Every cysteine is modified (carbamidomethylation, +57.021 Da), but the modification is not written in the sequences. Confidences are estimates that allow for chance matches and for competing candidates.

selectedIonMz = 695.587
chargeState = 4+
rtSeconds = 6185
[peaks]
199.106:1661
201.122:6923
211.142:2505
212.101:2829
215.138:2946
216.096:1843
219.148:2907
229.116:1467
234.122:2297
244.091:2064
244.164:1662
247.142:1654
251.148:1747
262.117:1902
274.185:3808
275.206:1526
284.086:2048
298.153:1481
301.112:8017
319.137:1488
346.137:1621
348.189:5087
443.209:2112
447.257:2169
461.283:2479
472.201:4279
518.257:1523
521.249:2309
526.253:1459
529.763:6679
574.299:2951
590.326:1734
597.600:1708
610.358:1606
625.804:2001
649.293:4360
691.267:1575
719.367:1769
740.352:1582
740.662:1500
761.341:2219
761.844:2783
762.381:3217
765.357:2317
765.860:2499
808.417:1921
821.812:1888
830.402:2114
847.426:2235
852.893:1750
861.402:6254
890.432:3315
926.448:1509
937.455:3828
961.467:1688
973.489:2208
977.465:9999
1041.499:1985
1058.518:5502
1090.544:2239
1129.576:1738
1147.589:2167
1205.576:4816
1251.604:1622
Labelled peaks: 275.206 = y(2) +KK, 461.283 = y(3) +W, 590.326 = y(4) +E, 719.367 = y(5) +E, 847.426 = y(6) +Q, 961.467 = y(7) +N, 1058.518 = y(8) +P, 529.763 = y(8)^2, 765.357 = y(13)^2, 740.662 = y(19)^3, 201.122 = b(2) +SI, 348.189 = b(3) +F, 447.257 = b(4) +V, 625.804 = b(11)^2, 861.402 = b(16)^2, 830.402 = y(6)-NH3, 1041.499 = y(8)-NH3, 521.249 = y(8)-NH3^2, 852.893 = b(16)-NH3^2, 472.201 = internal PTGTD, 765.860 = y(13)^2 iso1
Peptide: SIFVLHACAHNPTGTDPNQEEWKK
ID confidence: 99%
Other contenders: nothing close
Chemical formula: C122H183N35O38S
Matched intensity: 37%
Bond coverage: 12 of 23
Species: Sparus aurata

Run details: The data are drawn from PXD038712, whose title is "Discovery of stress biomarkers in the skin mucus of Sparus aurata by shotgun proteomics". The sample was sourced from Sparus aurata. The sample: material: skin mucus; treatment: hypoxia. Proteolytic enzyme: trypsin. Instrument of acquisition: Q Exactive.